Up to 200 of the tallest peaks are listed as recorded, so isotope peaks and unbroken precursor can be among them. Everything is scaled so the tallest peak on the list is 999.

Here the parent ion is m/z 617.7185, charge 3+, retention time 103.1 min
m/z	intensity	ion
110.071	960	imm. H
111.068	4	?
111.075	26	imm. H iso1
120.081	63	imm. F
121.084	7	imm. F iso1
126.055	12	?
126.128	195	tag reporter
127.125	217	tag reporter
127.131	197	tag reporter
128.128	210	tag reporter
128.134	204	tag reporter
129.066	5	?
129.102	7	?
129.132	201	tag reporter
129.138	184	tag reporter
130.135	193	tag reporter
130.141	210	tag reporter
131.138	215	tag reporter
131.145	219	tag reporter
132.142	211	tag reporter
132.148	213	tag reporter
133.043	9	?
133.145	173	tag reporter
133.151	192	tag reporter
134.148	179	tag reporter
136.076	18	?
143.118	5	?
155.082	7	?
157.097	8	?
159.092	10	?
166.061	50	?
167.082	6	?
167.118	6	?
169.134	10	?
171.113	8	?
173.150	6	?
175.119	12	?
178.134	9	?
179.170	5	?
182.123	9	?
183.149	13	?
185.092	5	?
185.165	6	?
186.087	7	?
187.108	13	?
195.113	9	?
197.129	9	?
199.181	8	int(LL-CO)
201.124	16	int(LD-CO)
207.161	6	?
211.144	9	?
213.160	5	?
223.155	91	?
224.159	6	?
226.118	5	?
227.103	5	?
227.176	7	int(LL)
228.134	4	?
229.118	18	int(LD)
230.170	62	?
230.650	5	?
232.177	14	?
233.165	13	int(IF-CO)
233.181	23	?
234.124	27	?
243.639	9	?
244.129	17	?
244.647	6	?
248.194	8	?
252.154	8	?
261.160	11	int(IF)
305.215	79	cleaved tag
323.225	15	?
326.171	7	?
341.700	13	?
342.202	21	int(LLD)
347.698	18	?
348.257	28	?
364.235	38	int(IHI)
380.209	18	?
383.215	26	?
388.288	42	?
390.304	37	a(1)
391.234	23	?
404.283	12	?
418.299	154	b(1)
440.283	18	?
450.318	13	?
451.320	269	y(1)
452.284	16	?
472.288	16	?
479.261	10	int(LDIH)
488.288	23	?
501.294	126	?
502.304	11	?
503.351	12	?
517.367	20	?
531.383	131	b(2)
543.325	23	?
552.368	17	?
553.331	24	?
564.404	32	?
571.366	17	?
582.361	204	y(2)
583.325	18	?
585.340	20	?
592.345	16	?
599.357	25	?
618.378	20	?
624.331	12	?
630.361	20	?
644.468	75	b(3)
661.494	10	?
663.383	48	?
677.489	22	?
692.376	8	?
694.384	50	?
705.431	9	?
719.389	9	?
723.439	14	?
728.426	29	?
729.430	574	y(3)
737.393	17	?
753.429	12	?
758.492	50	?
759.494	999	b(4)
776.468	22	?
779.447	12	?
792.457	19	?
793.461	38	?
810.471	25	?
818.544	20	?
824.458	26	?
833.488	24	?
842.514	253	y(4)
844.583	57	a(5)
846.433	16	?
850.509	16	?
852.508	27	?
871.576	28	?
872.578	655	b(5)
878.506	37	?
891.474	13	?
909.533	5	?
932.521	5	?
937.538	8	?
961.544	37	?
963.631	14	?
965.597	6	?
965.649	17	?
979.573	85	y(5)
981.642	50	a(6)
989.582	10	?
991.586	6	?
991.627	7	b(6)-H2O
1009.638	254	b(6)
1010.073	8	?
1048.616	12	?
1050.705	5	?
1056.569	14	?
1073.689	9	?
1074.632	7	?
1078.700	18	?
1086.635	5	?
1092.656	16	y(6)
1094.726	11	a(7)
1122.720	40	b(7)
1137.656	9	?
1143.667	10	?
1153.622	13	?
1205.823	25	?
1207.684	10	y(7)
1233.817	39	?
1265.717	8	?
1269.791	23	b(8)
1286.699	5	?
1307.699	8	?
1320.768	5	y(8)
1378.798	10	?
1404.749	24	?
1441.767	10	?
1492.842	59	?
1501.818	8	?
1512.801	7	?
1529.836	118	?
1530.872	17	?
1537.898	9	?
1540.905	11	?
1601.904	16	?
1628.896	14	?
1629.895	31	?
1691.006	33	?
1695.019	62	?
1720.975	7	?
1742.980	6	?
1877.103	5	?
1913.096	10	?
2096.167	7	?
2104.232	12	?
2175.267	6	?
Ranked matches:
  (+304.21)-ILLDIHIFMK(+304.21) (high, 99%)
Monoisotopic mass: 1850.1349 Da
Precursor error: -0.7 ppm
Backbone bonds with an ion: 9 of 9
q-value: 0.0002
Taxon: Rattus norvegicus
Stretches of unproven order: none

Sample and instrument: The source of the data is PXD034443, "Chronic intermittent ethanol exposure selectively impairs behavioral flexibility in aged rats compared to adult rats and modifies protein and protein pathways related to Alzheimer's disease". Sample species: Rattus norvegicus. Sample details: material: hippocampus; time: young adult (8 weeks old at start); tmt mix: ethanol gavage and water gavage rats; fraction: 2. The sample was digested using trypsin. MS instrument: Q Exactive HF.